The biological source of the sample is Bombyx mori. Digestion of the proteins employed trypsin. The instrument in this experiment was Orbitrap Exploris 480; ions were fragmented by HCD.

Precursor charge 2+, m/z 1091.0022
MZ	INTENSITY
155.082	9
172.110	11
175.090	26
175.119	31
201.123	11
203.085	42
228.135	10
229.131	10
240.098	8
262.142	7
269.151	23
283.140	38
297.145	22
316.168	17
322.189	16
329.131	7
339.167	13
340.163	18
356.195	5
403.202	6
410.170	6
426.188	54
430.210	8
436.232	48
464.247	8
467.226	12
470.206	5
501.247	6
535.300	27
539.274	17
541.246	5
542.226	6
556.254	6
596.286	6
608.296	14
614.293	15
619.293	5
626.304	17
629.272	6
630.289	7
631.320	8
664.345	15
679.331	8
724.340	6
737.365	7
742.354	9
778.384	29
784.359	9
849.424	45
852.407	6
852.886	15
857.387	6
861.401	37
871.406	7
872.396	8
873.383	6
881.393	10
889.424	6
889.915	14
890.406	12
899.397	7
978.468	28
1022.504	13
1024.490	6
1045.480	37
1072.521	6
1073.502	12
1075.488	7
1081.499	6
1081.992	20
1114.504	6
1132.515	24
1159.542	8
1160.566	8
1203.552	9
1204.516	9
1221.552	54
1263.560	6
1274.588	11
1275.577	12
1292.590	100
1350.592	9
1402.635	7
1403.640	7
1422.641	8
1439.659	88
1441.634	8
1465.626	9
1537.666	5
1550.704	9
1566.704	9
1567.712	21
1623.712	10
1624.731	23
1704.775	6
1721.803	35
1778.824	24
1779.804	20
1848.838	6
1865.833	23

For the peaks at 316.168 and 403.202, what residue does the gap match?
The observed gap, 87.034, agrees with the residue mass of serine (S), 87.032.

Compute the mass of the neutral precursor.
Subtract 1.00728 from the m/z and multiply the result by 2: 2179.990 Da.

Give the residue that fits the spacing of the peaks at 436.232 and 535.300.
Difference 99.068, in line with valine (V) (residue mass 99.068).

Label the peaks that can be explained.
y(1) +R at 175.119 | y(2) +F at 322.189 | y(3) +N at 436.232 | y(4) +V at 535.300 | y(5) +E at 664.345 | y(6) +N at 778.384 | y(7) +A at 849.424 | y(8) +E at 978.468 | y(10) +EN at 1221.552 | y(11) +A at 1292.590 | y(12) +F at 1439.659 | y(13) +Q at 1567.712 | y(13) 2+ at 784.359 | y(14) +G at 1624.731 | y(15) +P at 1721.803 | y(15) 2+ at 861.401 | y(16) +G at 1778.824 | y(16) 2+ at 889.915 | y(17) +S at 1865.833 | b(2) +AM at 203.085 | b(3) +L at 316.168 | b(4) +S at 403.202 | b(7) +GPG at 614.293 | b(8) +Q at 742.354 | b(9) +F at 889.424 | b(12) +AEN at 1203.552 | b(14) +EA at 1403.640 | y(9)-NH3 at 1075.488 | y(10)-NH3 at 1204.516 | y(11)-H2O at 1274.588 | y(11)-NH3 at 1275.577 | y(12)-NH3 at 1422.641 | y(13)-NH3 at 1550.704 | y(15)-NH3 at 1704.775 | y(15)-H2O 2+ at 852.407 | y(15)-NH3 2+ at 852.886 | y(16)-NH3 2+ at 881.393 | y(17)-NH3 at 1848.838 | b(6)-H2O at 539.274 | b(7)-H2O at 596.286 | b(8)-H2O at 724.340 | b(9)-H2O at 871.406 | b(9)-NH3 at 872.396 | a(2) at 175.090 | precursor-H2O 2+ at 1081.992 | internal GP at 155.082 | internal LS at 201.123 | internal PGQ at 283.140 | internal GPGQ at 340.163 | internal PGQF at 430.210 | internal PGQFA at 501.247 | internal PGQFAE at 630.289

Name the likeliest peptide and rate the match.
{"AMLSGPGQFAENEANEVNFR": 0.99}

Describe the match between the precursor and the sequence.
That is an error of -2.7 ppm, since the calculated m/z is 1091.0051.

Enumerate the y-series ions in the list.
y1, y2, y3, y4, y5, y6, y7, y8, y10, y11, y12, y13, y14, y15, y16 and y17.